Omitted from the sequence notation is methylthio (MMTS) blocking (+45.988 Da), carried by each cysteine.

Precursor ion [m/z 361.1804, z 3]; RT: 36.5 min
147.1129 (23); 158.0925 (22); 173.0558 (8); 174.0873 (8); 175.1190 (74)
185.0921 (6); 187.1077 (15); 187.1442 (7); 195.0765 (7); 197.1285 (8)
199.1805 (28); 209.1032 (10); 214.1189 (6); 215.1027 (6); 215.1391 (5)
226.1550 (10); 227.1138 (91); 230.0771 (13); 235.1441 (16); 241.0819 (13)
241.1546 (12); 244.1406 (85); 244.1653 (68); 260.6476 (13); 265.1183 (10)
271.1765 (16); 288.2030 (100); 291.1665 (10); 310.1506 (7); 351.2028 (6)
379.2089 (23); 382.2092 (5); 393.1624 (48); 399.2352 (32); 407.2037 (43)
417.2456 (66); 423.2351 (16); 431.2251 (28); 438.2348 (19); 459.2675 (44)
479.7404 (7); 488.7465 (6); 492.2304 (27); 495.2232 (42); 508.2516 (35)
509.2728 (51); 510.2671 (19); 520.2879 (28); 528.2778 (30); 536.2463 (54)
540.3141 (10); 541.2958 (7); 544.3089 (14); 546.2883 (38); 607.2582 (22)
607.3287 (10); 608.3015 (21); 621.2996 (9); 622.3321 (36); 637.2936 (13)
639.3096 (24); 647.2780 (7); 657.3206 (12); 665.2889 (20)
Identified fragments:
y2 288.2030
b2-NH3 227.1138
b2 244.1406
y1 175.1190
y3 417.2456
b4 536.2463
b3 407.2037
y4 546.2883
a4 508.2516
y3-H2O 399.2352
y4-H2O 528.2778
a3 379.2089
y1-NH3 158.0925
b5 665.2889
y2-NH3 271.1765
a5 637.2936
y5-H2O 657.3206
b5-H2O 647.2780
y7-H2O^2+ 488.7465
Leading candidate: SRYEEELR (prob. 0.99)
Intensity explained: 49%
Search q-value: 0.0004
From protein: Nuclear receptor corepressor 1 (Ncor1, Q60974)
Residues: 1929-1936
Neutral mass: 1080.519 Da

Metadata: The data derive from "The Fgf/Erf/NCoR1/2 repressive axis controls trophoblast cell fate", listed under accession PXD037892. This one is from Mus musculus. Sample conditions: strain: TSGFP trophoblast stem cell line; material: trophoblast stem cells; genotype: Tbl1x-3xFlag overexpression; treatment: PD0325901; dose: 3 µM; extract: anti-FLAG co-immunoprecipitation of nuclear extract, on-bead digest; method: Orbitrap Fusion Lumos. Peptides were produced with trypsin as the protease. Dissociation method: HCD.